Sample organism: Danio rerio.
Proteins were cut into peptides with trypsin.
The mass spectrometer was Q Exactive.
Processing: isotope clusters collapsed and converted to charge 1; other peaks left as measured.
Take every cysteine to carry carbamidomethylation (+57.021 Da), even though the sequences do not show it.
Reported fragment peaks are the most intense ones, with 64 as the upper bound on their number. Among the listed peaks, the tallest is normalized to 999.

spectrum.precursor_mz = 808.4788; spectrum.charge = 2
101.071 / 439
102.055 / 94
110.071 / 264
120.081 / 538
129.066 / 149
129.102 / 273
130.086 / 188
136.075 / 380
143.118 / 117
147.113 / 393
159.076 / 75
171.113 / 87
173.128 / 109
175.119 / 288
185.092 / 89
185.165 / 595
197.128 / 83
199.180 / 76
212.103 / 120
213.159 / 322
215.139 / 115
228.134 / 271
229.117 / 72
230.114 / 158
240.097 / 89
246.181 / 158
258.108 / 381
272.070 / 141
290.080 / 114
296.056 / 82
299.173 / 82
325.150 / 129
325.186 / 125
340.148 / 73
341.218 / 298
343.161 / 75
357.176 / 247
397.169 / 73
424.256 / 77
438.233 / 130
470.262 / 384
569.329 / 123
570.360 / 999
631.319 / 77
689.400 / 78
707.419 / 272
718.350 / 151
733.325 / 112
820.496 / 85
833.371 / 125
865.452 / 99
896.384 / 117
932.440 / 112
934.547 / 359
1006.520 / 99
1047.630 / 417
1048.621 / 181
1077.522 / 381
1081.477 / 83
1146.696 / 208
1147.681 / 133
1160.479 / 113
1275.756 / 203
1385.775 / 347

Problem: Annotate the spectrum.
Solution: imm. Q at 101.07 | imm. E at 102.06 | imm. H at 110.07 | y1-H2O at 129.10 | y1-NH3 at 130.09 | y1 at 147.11 | a2 at 185.17 | internal PN at 212.10 | b2 at 213.16 | internal VQ at 228.13 | internal EV at 229.12 | internal QE-CO at 230.11 | internal QE-H2O at 240.10 | y2 at 246.18 | internal QE at 258.11 | internal PNL at 325.19 | b3 at 341.22 | internal VQE at 357.18 | internal PNLV at 424.26 | b4 at 470.26 | b5 at 569.33 | y5 at 570.36 | y6 at 707.42 | y7 at 820.50 | y8 at 934.55 | y9 at 1047.63 | y10 at 1146.70

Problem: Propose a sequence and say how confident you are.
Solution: LVQEVLNLHPNLVK
Conf.: firm

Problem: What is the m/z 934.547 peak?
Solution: The peak at m/z 934.547 is the ion y8, which here means the last 8 residues (NLHPNLVK), charge 1+.

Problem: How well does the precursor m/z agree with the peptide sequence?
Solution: The m/z calculates to 808.4801, so the error is -1.7 ppm.

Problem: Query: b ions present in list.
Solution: b2, b3, b4 and b5.